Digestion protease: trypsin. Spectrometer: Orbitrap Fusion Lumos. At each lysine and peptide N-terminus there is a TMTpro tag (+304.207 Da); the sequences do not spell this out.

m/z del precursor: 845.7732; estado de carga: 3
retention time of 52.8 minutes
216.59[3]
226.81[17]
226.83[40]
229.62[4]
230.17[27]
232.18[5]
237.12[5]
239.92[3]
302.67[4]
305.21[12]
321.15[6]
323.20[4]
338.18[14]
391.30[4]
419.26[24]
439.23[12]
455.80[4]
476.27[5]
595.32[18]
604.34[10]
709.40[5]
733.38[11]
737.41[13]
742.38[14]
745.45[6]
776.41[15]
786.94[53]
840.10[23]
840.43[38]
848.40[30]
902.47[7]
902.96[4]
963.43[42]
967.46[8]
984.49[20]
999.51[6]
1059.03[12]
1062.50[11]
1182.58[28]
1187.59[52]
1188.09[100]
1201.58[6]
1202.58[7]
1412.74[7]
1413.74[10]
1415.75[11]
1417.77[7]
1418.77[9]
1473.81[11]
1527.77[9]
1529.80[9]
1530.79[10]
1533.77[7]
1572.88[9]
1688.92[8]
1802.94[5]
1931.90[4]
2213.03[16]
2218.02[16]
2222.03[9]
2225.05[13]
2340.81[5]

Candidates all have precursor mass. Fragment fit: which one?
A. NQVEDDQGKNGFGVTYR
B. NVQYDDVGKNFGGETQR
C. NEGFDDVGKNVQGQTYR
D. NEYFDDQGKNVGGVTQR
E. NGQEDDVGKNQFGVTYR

Candidate E. The counts of b and y ions that match are 7 for A, 2 for B, 4 for C, 2 for D and 20 for E.

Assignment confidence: 0.99
Peak annotations: 786.94 = y11²⁺, 963.43 = b6, 840.43 = parent-NH3³⁺ isotope, 848.40 = b5, 419.26 = b1, 840.10 = parent-NH3³⁺, 984.49 = y8, 595.32 = y5, 776.41 = b9²⁺, 338.18 = y2, 742.38 = y6, 737.41 = y10²⁺, 439.23 = y3, 1059.03 = y16²⁺, 305.21 = whole tag, 1062.50 = b7, 733.38 = b4, 1473.81 = y10, 604.34 = b3, 1572.88 = y11, 967.46 = y8-NH3, 321.15 = y2-NH3, 999.51 = b13²⁺, 1802.94 = y13, 476.27 = b2